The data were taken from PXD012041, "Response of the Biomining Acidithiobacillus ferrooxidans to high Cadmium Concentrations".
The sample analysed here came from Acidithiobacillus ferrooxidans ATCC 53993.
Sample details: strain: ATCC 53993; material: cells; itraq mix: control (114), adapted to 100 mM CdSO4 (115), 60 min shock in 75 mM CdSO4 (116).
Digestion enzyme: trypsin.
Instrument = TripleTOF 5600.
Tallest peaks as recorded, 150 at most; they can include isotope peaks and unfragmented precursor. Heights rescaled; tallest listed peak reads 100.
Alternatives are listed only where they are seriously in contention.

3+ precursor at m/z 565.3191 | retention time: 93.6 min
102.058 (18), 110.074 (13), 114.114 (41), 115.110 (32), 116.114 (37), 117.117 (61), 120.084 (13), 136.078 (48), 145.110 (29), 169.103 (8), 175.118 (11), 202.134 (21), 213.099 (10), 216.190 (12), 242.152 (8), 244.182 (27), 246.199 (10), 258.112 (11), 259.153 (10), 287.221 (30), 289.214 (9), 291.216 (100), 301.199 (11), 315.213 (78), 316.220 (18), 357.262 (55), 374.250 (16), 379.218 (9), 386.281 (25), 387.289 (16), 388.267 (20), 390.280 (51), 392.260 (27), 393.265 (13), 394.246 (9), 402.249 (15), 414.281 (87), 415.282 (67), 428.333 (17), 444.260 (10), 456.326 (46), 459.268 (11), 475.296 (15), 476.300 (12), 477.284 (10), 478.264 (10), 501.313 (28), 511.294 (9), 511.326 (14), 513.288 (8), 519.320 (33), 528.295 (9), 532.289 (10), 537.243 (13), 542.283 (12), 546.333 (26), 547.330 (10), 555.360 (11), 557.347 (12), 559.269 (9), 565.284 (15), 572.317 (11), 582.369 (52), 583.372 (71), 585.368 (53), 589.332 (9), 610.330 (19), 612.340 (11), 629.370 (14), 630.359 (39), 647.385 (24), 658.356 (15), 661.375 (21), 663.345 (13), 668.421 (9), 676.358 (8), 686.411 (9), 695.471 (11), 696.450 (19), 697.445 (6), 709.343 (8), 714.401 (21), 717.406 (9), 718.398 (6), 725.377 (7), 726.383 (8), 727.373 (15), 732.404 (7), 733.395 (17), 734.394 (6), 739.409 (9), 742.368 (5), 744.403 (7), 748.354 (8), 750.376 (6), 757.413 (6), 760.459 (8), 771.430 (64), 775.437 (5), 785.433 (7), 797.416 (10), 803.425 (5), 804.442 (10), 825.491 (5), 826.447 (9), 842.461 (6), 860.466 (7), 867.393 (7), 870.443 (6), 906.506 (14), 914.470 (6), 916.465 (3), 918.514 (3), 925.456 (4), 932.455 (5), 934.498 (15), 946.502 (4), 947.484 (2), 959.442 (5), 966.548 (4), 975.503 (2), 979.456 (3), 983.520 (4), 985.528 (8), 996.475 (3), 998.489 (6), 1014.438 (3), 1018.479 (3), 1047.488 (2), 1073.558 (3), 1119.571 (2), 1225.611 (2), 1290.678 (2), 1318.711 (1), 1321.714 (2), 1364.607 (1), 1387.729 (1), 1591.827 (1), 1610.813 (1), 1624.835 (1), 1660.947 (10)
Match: [+144.1021]-VLVEEGYIQEVK[+144.1021] [99%]
Error: -11.0 ppm | Share of listed intensity explained: 37% | Bond coverage: 11 of 11 | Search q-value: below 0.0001 | Stretches of unproven order: none
Peak annotations:
m/z 114.114: reporter
m/z 115.110: reporter
m/z 116.114: reporter
m/z 117.117: reporter
m/z 136.078: imm. Y
m/z 244.182: b1
m/z 291.216: y1
m/z 357.262: b2
m/z 390.280: y2
m/z 428.333: a3
m/z 456.326: b3
m/z 501.313: y3-18
m/z 519.320: y3
m/z 585.368: b4
m/z 629.370: y4-18
m/z 630.359: y4-17
m/z 647.385: y4
m/z 686.411: a5
m/z 714.401: b5
m/z 760.459: y5
m/z 771.430: b6
m/z 906.506: y6-17
m/z 916.465: b7-18
m/z 934.498: b7